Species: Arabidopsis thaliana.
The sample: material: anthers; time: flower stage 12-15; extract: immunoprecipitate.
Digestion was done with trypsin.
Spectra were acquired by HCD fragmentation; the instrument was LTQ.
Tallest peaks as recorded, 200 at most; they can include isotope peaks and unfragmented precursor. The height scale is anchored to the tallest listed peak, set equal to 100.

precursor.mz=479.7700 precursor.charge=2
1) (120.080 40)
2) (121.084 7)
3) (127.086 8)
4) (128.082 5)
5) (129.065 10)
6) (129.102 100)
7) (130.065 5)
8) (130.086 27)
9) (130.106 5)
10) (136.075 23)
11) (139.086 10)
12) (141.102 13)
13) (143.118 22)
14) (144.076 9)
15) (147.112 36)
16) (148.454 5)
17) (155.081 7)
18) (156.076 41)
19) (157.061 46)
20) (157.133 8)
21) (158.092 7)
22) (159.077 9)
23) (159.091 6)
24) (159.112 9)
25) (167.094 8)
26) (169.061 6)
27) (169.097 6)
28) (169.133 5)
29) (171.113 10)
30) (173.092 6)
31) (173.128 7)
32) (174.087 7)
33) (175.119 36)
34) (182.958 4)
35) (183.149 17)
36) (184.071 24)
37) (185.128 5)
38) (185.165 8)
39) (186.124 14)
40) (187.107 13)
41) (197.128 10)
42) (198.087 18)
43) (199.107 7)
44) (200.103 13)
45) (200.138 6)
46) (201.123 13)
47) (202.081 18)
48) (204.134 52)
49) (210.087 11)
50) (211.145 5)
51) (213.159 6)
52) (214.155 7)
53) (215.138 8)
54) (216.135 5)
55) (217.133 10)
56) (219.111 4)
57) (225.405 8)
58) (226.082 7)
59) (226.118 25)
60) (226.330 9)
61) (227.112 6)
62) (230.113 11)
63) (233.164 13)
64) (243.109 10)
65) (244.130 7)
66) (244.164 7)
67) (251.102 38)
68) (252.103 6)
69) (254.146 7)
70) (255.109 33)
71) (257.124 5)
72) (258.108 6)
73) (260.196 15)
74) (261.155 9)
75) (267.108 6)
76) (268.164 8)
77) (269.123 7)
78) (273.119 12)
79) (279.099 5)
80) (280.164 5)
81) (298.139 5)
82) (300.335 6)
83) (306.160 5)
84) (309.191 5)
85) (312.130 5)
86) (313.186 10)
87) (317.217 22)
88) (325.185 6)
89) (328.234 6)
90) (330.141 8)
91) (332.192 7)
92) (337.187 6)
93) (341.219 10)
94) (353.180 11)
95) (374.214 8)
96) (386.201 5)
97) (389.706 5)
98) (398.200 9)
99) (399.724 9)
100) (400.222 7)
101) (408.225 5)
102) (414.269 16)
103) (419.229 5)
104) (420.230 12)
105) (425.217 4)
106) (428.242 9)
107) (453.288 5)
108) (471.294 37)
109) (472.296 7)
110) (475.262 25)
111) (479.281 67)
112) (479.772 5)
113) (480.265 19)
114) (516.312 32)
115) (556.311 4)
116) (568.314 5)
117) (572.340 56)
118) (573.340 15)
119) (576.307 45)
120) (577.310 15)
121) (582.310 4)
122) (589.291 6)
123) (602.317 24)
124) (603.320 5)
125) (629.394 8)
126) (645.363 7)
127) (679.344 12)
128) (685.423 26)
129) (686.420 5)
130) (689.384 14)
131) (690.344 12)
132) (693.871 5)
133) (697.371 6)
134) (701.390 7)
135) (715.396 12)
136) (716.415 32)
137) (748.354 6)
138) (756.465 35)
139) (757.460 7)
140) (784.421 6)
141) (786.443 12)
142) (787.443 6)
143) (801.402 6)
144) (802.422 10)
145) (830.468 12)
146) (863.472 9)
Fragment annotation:
y1 147.112
y2 204.134
y3 317.217
y5 516.312
y6 629.394
y8 830.468
b1 129.065
b2 243.109
b3 330.141
y1-H2O 129.102
y1-NH3 130.086
y2-H2O 186.124
y2-NH3 187.107
b2-NH3 226.082
b3-H2O 312.130
b4-H2O 425.217
y1-H2O isotope 130.106
Top candidate: [Carbamidomethyl]-ANSLAQLGK (very likely)
Formula: C40H71N13O14
Mass error: +1.1 ppm
Measured neutral mass: 957.525 Da
Order taken from the database: A5-Q6